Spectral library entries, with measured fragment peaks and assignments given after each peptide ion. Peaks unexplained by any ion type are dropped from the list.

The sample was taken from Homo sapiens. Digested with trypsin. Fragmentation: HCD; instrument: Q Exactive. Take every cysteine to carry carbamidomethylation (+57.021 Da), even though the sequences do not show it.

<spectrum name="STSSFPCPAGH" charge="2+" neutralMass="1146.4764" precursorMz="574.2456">
<masses>110.071 120.080 133.043 147.076 156.076 157.060 161.092 171.076 175.071 189.086 213.099 226.118 258.110 284.135 319.638 329.130 345.139 363.179 381.187 386.151 426.179 483.201 541.214 638.270 785.336 872.377 959.395</masses>
<heights>121 313 50 33 292 62 351 298 41 364 234 60 126 101 173 32 147 49 1000 33 78 101 132 765 96 48 45</heights>
<ann>"imm. H" "imm. F" "imm. C(cam)" "int SS-CO" "y1" "int SS-H2O" "a2" "b2-H2O" "int SS" "b2" "y2" "int PAG" "b3-H2O" "y3" "y6(2+)" "int CPA" "b4-H2O" "y4-H2O" "y4" "int CPAG" "int PCPA" "int PCPAG" "y5" "y6" "y7" "y8" "y9"</ann>
</spectrum>
Probability correct: 99%

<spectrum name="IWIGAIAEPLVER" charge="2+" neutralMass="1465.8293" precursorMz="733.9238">
<masses>159.091 175.118 242.149 272.175 300.170 310.210 313.185 596.334 613.366 742.413 813.446 926.529 997.565 1054.586 1167.669</masses>
<heights>579 567 287 609 552 86 82 87 455 138 501 309 183 1000 617</heights>
<ann>"imm. W" "y1" "int IGA" "a2" "b2" "int PLV" "int GAIA" "y5-NH3" "y5" "y6" "y7" "y8" "y9" "y10" "y11"</ann>
</spectrum>
Probability correct: 99%